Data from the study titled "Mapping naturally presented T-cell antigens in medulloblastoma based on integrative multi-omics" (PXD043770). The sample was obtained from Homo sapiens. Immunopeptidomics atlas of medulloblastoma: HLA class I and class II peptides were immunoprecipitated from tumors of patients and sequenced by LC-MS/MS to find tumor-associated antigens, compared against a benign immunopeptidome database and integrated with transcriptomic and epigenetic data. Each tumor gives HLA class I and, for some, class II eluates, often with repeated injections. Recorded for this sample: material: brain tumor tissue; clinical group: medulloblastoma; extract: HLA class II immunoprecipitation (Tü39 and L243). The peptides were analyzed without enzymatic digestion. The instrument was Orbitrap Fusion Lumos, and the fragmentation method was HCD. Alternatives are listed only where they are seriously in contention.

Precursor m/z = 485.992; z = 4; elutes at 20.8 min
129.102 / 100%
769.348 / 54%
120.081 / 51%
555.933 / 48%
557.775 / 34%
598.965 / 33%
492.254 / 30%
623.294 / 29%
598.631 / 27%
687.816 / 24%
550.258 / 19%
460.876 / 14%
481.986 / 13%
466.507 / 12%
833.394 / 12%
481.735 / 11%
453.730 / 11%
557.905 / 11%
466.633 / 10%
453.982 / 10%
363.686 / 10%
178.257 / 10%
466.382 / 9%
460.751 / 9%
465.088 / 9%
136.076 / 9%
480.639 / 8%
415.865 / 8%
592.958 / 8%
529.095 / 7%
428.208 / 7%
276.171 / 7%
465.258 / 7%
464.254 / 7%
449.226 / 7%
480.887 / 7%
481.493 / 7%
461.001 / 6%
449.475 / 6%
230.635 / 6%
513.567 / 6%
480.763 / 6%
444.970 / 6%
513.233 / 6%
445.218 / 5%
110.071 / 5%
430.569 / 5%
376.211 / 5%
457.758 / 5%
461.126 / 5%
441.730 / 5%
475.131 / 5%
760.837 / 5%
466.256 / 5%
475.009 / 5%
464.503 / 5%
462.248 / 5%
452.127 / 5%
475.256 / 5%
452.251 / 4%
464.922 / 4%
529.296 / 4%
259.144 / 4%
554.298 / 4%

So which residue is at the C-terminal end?
Glutamate [E].

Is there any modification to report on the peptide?
No.

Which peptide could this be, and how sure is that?
FKKYEMMKEHERRE [confident]

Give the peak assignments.
230.635  y3 2+ +RRE
363.686  y5 2+ +HE
428.208  y6 2+ +E
492.254  y7 2+ +K
557.775  y8 2+ +M
623.294  y9 2+ +M
415.865  y9 3+
687.816  y10 2+ +E
769.348  y11 2+ +Y
513.233  y11 3+
833.394  y12 2+ +K
555.933  y12 3+
449.226  y13 4+ +K
276.171  b2 +FK
598.631  b13 3+
760.837  y11-NH3 2+
259.144  b2-NH3
481.493  parent-H2O 4+
481.735  parent-NH3 4+
110.071  immonium H
120.081  immonium F
136.076  immonium Y
449.475  y13 4+ isotope
481.986  parent-NH3 4+ isotope
513.567  y11 3+ isotope
598.965  b13 3+ isotope